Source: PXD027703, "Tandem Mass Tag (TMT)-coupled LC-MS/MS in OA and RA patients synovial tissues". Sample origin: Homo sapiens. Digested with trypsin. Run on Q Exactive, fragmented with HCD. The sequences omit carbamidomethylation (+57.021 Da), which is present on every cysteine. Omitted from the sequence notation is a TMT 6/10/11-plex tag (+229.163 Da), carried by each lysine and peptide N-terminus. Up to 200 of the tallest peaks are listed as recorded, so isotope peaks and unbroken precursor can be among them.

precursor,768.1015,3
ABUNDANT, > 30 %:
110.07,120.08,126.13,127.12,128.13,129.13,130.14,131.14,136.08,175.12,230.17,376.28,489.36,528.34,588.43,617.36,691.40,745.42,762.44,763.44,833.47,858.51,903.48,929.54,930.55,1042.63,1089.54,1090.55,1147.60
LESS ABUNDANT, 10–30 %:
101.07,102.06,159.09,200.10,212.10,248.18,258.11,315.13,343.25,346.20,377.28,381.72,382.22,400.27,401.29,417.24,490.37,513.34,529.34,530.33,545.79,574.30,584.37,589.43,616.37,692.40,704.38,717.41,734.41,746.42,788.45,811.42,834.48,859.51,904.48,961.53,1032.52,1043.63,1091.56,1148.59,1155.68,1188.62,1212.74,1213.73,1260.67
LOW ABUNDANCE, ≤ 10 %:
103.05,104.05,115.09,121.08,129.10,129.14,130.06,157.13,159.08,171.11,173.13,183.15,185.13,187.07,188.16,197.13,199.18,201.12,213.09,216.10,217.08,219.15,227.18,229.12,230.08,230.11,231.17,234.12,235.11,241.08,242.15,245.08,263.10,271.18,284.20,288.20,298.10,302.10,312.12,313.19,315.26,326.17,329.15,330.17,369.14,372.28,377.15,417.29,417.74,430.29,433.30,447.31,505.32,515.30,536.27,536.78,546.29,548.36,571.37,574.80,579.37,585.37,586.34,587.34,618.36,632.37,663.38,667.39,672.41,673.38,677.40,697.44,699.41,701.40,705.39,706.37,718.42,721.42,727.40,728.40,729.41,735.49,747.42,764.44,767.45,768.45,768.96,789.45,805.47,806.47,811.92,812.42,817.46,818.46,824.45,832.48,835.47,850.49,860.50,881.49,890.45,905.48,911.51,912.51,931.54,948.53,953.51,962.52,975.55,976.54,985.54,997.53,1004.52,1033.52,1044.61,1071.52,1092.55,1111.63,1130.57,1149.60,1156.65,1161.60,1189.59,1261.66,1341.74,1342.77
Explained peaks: Q immonium (101.07); E immonium (102.06); reporter (126.13); reporter (127.12); reporter (128.13); reporter (129.13); reporter (129.14); reporter (130.14); reporter (131.14); Y immonium (136.08); y(1) (175.12); cleaved tag (230.17); cleaved tag M+1 (231.17); y(2)-NH3 (271.18); internal-GLL (284.20); y(2) (288.20); internal-ALQ (313.19); internal-QEG (315.13); internal-AQE (329.15); internal-SEL (330.17); a(2) (372.28); b(2) (400.27); y(3) (401.29); b(3) (528.34); b(3) M+1 (529.34); y(4) (530.33); y(5) (617.36); y(5) M+1 (618.36); b(4)-H2O (673.38); b(4) (691.40); b(4) M+1 (692.40); y(6)-NH3 (728.40); y(6) (745.42); y(6) M+1 (746.42); y(6) M+2 (747.42); b(5) (762.44); b(5) M+1 (763.44); b(5) M+2 (764.44); a(6) (805.47); a(6) M+1 (806.47); b(6) (833.47); b(6) M+1 (834.48); b(6) M+2 (835.47); y(7) (858.51); y(7) M+1 (859.51); y(8) (929.54); y(8) M+1 (930.55); y(8) M+2 (931.54); b(7) (961.53); y(9) (1042.63); y(9) M+1 (1043.63); b(9)-NH3 (1130.57); b(9) (1147.60); b(9) M+1 (1148.59); b(9) M+2 (1149.60); y(11) (1212.74); y(11) M+1 (1213.73); b(10) (1260.67)
Proposed peptide: GLQYAAQEGLLALQSELLR
Conf.: 0.98
Not ruled out: n/a
Modified residues: only the fixed ones | Molecular formula: C100[13C]4H173N26[15N]O31 | Calculated monoisotopic mass: 2301.2895 Da | Matched intensity: 52% | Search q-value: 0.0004 | Protein match: Lipopolysaccharide-binding protein (LBP, P18428) | Residues: 38-56 | Measured neutral mass: 2301.283 Da | Stretches of unproven order: G1-L2
Further peaks fit a co-eluting peptide: LSWTADEGVFDNFVLK/3 at m/z 767.08, with y(1) (376.28); b(2) (430.29); y(2) (489.36); y(3) (588.43); b(3) (616.37); b(4) (717.41); b(5) (788.45); b(6) (903.48); b(7) (1032.52); b(8) (1089.54); y(7) (1111.63); b(9) (1188.62)